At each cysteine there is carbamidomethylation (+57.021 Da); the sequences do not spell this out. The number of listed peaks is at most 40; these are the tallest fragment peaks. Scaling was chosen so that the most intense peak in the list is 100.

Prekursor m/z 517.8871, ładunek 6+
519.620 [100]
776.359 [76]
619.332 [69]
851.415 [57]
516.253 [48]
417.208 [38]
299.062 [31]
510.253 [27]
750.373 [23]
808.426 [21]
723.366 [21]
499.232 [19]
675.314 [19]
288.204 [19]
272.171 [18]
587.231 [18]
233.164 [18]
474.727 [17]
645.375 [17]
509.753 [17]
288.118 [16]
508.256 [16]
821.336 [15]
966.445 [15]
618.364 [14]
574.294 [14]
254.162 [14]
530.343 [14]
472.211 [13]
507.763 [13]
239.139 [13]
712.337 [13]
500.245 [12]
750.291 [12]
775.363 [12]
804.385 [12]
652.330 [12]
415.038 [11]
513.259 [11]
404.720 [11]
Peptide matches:
* RPFDPNDRCYECGEKGHYAYDCHR (prob. 0.90)
Elemental formula: C130H184N42O42S3 | Precursor error: +2.4 ppm | Matched intensity: 15% | Bond coverage: 6 of 23 | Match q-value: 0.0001 | Neutral mass: 3101.279 Da
Labelled peaks:
519.620 [100] [n/a]
776.359 [76] [n/a]
619.332 [69] [n/a]
851.415 [57] [n/a]
516.253 [48] [b4]
417.208 [38] [n/a]
299.062 [31] [n/a]
510.253 [27] [n/a]
750.373 [23] [n/a]
808.426 [21] [n/a]
723.366 [21] [n/a]
499.232 [19] [b4-NH3]
675.314 [19] [n/a]
288.204 [19] [n/a]
272.171 [18] [n/a]
587.231 [18] [y4]
233.164 [18] [n/a]
474.727 [17] [n/a]
645.375 [17] [n/a]
509.753 [17] [n/a]
288.118 [16] [n/a]
508.256 [16] [n/a]
821.336 [15] [y6]
966.445 [15] [n/a]
618.364 [14] [n/a]
574.294 [14] [n/a]
254.162 [14] [b2]
530.343 [14] [n/a]
472.211 [13] [y3]
507.763 [13] [n/a]
239.139 [13] [n/a]
712.337 [13] [n/a]
500.245 [12] [n/a]
750.291 [12] [y5]
775.363 [12] [n/a]
804.385 [12] [n/a]
652.330 [12] [n/a]
415.038 [11] [n/a]
513.259 [11] [n/a]
404.720 [11] [n/a]

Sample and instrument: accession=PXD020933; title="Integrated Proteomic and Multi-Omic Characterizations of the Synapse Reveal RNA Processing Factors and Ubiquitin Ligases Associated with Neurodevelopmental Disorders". The study covers Homo sapiens and Mus musculus. Experimental condition: strain: hiPSC-derived induced neurons; material: induced neurons; time: 3 weeks; extract: postsynaptic density fraction. Protease: trypsin. Instrument: Q Exactive, HCD.